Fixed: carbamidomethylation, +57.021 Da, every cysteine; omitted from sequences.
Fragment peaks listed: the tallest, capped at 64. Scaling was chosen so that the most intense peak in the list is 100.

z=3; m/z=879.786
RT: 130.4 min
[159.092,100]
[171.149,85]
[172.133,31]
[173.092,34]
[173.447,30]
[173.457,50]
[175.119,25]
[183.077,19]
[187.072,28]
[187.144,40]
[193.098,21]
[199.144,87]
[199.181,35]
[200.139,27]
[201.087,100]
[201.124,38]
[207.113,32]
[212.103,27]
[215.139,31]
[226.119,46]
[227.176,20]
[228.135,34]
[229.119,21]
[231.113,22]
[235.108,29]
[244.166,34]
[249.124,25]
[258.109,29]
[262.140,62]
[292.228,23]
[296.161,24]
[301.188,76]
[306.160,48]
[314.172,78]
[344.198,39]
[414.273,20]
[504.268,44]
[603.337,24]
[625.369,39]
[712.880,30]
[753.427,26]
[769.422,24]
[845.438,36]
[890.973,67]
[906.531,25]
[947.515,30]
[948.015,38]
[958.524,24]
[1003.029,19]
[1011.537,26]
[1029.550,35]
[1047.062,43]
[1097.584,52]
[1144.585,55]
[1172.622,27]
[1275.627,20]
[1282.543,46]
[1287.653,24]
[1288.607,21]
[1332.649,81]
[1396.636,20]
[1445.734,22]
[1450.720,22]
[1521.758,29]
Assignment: EGAWTAQLGWIATVREDGAPNIGPK
Estimated confidence: 99%
Protein match: Pyridoxamine 5'-phosphate oxidase family protein (pdxH2, D5RCF9); Location: 18-42; Species: Fusobacterium nucleatum; Order not shown by the fragments: E1-G2, G9-W10, A12-D17, G18-A19, P20-N21, P24-K25
What each peak is: y2 at 244.166, y3 at 301.188, y4 at 414.273, y6 at 625.369, y8 at 753.427, y14++ at 712.880, y15++ at 769.422, y17++ at 890.973, y18++ at 947.515, y19++ at 1011.537, y20++ at 1047.062, y21++ at 1097.584, b2 at 187.072, b3 at 258.109, y19-NH3++ at 1003.029, GAP internal at 226.119, imm(W) at 159.092, y18++ isotope at 948.015

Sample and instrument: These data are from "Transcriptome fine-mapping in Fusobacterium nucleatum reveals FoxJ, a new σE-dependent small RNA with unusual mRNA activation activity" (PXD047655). Source species: Fusobacterium nucleatum subsp. nucleatum ATCC 23726. Experimental condition: strain: ATCC 23726; material: cells; genome: NZ_CP028109.1. The digest was prepared with trypsin. Precursors were fragmented using HCD; instrument: Orbitrap Fusion.